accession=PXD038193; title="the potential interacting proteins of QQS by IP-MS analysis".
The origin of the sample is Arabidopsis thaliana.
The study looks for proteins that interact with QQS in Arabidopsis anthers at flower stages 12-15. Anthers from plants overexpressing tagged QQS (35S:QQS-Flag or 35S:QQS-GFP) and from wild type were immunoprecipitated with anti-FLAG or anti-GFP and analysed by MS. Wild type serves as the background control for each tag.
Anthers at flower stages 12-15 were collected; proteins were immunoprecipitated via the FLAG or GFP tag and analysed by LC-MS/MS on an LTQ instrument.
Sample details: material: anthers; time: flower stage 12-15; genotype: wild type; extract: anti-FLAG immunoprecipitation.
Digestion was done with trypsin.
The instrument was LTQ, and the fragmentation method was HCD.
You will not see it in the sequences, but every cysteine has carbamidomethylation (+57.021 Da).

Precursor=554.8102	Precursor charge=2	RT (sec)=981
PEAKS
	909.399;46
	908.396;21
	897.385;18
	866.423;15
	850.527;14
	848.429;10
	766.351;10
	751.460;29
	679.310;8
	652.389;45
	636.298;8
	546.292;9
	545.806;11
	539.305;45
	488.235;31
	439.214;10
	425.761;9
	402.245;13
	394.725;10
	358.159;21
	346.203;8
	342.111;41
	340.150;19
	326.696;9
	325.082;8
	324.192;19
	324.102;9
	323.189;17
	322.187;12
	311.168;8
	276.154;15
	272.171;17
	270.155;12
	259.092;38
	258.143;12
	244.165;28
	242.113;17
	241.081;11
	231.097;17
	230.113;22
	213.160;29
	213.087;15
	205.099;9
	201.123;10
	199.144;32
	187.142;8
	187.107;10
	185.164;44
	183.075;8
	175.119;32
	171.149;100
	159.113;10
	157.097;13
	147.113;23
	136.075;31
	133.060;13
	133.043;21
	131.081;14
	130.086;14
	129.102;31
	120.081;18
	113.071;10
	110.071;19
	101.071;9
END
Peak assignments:
y1 +R	175.119
y3 +NI	402.245
y4 +H	539.305
y4^2+	270.155
y5 +I	652.389
y5^2+	326.696
y6 +V	751.460
y7 +V	850.527
y7^2+	425.761
b2 +EE	259.092
b3 +V	358.159
b2-18	241.081
b3-18	340.150
b4-18	439.214
a2	231.097
precursor-18^2+	545.806
precursor-17^2+	546.292
immonium H	110.071
Potential peptides:
  EEVVIHNIR [confident]
Modifications: none; Formula: C48H81N15O15; Theoretical neutral mass: 1107.6037 Da; Matched intensity: 29%; Bond coverage: 6 of 8; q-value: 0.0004; Measured neutral mass: 1107.606 Da; Residues whose order the peaks leave open: N7-I8